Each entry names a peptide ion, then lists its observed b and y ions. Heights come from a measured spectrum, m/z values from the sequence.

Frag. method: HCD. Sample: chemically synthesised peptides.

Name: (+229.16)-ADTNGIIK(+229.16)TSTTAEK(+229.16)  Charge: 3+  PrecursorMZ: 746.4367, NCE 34
301.207 = 44 = b1
376.276 = 79 = y1
416.234 = 100 = b2
505.318 = 25 = y2
517.282 = 15 = b3
576.355 = 31 = y3
631.325 = 16 = b4
636.390 = 50 = b8 2+
662.398 = 31 = y8 2+
677.403 = 27 = y4
686.914 = 23 = b9 2+
688.346 = 27 = b5
718.940 = 28 = y9 2+
730.430 = 20 = b10 2+
775.482 = 9 = y10 2+
778.451 = 20 = y5
780.953 = 9 = b11 2+
801.430 = 29 = b6
803.993 = 63 = y11 2+
831.477 = 10 = b12 2+
861.014 = 9 = y12 2+
865.483 = 27 = y6
866.996 = 10 = b13 2+
911.538 = 29 = y13 2+
914.514 = 15 = b7
931.517 = 22 = b14 2+
966.531 = 31 = y7
969.051 = 8 = y14 2+
1323.788 = 6 = y8
1436.872 = 2 = y9

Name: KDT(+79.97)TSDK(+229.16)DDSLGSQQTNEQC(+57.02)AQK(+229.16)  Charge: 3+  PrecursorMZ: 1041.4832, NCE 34
376.276 = 100 = y1
504.334 = 50 = y2
543.258 = 5 = b7 2+
575.371 = 62 = y3
600.771 = 35 = b8 2+
658.284 = 54 = b9 2+
735.402 = 63 = y4
786.853 = 5 = b12 2+
863.461 = 48 = y5
894.399 = 7 = b14 2+
904.444 = 4 = y14 2+
958.428 = 10 = b15 2+
992.503 = 63 = y6
1065.973 = 6 = b17 2+
1106.546 = 44 = y7
1130.494 = 6 = b18 2+
1198.100 = 13 = y17 2+
1207.594 = 37 = y8
1299.129 = 15 = y19 2+
1335.652 = 15 = y9
1607.765 = 9 = y12
1807.881 = 9 = y14

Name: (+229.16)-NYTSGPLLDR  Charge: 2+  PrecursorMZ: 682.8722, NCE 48
175.119 = 100 = y1
290.146 = 9 = y2
307.187 = 11 = y5 2+
344.213 = 50 = b1
403.230 = 5 = y3
507.276 = 25 = b2
516.314 = 27 = y4
608.324 = 13 = b3
613.367 = 8 = y5
670.388 = 6 = y6
695.356 = 14 = b4
752.378 = 49 = b5
757.420 = 8 = y7
849.430 = 2 = b6
858.468 = 4 = y8
962.514 = 3 = b7
1021.531 = 2 = y9

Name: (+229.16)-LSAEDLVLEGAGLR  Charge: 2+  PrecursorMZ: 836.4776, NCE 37
175.119 = 51 = y1
288.203 = 3 = y2
343.254 = 61 = b1
345.224 = 7 = y3
416.262 = 6 = y4
430.286 = 32 = b2
473.283 = 79 = y5
501.323 = 17 = b3
602.326 = 10 = y6
630.366 = 21 = b4
715.410 = 18 = y7
745.393 = 100 = b5
814.478 = 15 = y8
858.477 = 60 = b6
927.562 = 80 = y9
957.545 = 55 = b7
1042.589 = 23 = y10
1070.630 = 18 = b8
1171.632 = 14 = y11
1199.672 = 14 = b9
1242.669 = 17 = y12
1256.694 = 5 = b10
1327.731 = 4 = b11
1329.701 = 54 = y13
1384.752 = 6 = b12

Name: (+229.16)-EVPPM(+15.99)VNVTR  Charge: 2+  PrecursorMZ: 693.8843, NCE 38
175.119 = 27 = y1
276.167 = 4 = y2
359.213 = 100 = b1
375.235 = 3 = y3
416.721 = 1 = y7 2+
458.281 = 82 = b2
465.247 = 4 = y8 2+
489.278 = 2 = y4
555.334 = 7 = b3
588.346 = 6 = y5
799.422 = 6 = b5
832.435 = 2 = y7
898.491 = 2 = b6
929.487 = 11 = y8
1028.556 = 2 = y9
1212.650 = 2 = b9

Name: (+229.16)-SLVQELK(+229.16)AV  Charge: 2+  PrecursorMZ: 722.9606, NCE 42
317.202 = 94 = b1
430.286 = 100 = b2
529.355 = 66 = b3
546.381 = 47 = y3
628.903 = 28 = b7 2+
657.413 = 49 = b4
659.465 = 30 = y4
664.421 = 8 = b8 2+
786.456 = 71 = b5
788.508 = 19 = y5
899.540 = 37 = b6
916.567 = 33 = y6
1015.635 = 11 = y7
1128.719 = 8 = y8

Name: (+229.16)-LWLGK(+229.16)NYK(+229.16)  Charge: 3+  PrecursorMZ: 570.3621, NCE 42
343.254 = 100 = b1
376.276 = 77 = y1
505.824 = 5 = y4 2+
528.852 = 5 = b5 2+
529.334 = 56 = b2
534.334 = 27 = y5 2+
539.339 = 27 = y2
585.874 = 9 = b6 2+
590.876 = 34 = y6 2+
642.418 = 20 = b3
653.382 = 34 = y3
667.405 = 6 = b7 2+
683.916 = 42 = y7 2+
699.439 = 11 = b4
1067.661 = 9 = y5
1180.745 = 4 = y6

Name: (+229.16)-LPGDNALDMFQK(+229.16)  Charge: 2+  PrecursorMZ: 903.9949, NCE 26
343.254 = 100 = b1
376.276 = 14 = y1
440.307 = 1 = b2
497.328 = 2 = b3
504.334 = 8 = y2
612.355 = 35 = b4
651.403 = 6 = y3
726.398 = 2 = b5
732.871 = 52 = y11 2+
782.443 = 30 = y4
797.435 = 3 = b6
897.470 = 9 = y5
910.520 = 3 = b7
1010.554 = 4 = y6
1025.547 = 24 = b8
1081.591 = 2 = y7
1156.587 = 3 = b9
1195.634 = 25 = y8
1303.655 = 4 = b10
1310.661 = 2 = y9
1367.683 = 2 = y10
1431.714 = 5 = b11
1464.735 = 67 = y11

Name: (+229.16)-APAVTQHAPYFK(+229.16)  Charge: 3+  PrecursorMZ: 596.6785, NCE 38
301.207 = 14 = b1
376.276 = 20 = y1
392.234 = 6 = y4 2+
467.769 = 30 = b7 2+
469.297 = 21 = b3
503.288 = 10 = b8 2+
523.344 = 30 = y2
568.366 = 32 = b4
669.413 = 22 = b5
686.407 = 18 = y3
744.414 = 1 = y11 2+
783.460 = 100 = y4
797.472 = 67 = b6
854.497 = 14 = y5
934.531 = 3 = b7
991.556 = 2 = y6
1005.568 = 1 = b8

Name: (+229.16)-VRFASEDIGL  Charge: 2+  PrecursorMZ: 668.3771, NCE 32
132.102 = 3 = y1
189.123 = 8 = y2
302.207 = 1 = y3
460.264 = 4 = b6 2+
517.777 = 100 = b7 2+
574.319 = 16 = b8 2+
602.830 = 17 = b9 2+
1034.547 = 5 = b7
1147.631 = 1 = b8

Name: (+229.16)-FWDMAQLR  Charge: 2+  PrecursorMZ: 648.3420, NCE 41
175.119 = 100 = y1
288.203 = 13 = y2
377.239 = 41 = b1
416.262 = 8 = y3
487.299 = 10 = y4
563.318 = 10 = b2
618.339 = 74 = y5
678.345 = 97 = b3
733.366 = 9 = y6
809.385 = 27 = b4
880.422 = 15 = b5
919.445 = 8 = y7
1008.481 = 5 = b6

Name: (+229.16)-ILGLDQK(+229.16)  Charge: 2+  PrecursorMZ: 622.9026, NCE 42
343.254 = 100 = b1
376.276 = 34 = y1
456.338 = 36 = b2
504.334 = 91 = y2
513.360 = 40 = b3
619.361 = 24 = y3
626.444 = 15 = b4
732.445 = 7 = y4
741.471 = 46 = b5
789.467 = 32 = y5
869.529 = 6 = b6
902.551 = 39 = y6

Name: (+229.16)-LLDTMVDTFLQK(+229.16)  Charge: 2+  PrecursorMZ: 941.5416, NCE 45
343.254 = 73 = b1
376.276 = 35 = y1
456.338 = 25 = b2
504.334 = 21 = y2
571.365 = 100 = b3
617.418 = 10 = y3
672.413 = 40 = b4
764.487 = 5 = y4
803.453 = 24 = b5
865.534 = 5 = y5
902.522 = 7 = b6
980.561 = 3 = y6
1017.549 = 22 = b7
1079.630 = 1 = y7
1118.596 = 4 = b8
1265.665 = 1 = b9

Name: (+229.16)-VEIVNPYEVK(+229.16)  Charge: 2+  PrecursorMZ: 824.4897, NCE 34
329.239 = 55 = b1
376.276 = 73 = y1
432.755 = 2 = y5 2+
458.281 = 100 = b2
475.344 = 42 = y2
571.365 = 56 = b3
604.387 = 16 = y3
670.434 = 40 = b4
767.450 = 5 = y4
784.477 = 38 = b5
864.503 = 39 = y5
881.529 = 2 = b6
978.546 = 17 = y6
1044.593 = 3 = b7
1077.614 = 9 = y7
1173.635 = 5 = b8
1190.698 = 3 = y8
1272.704 = 2 = b9
1319.741 = 3 = y9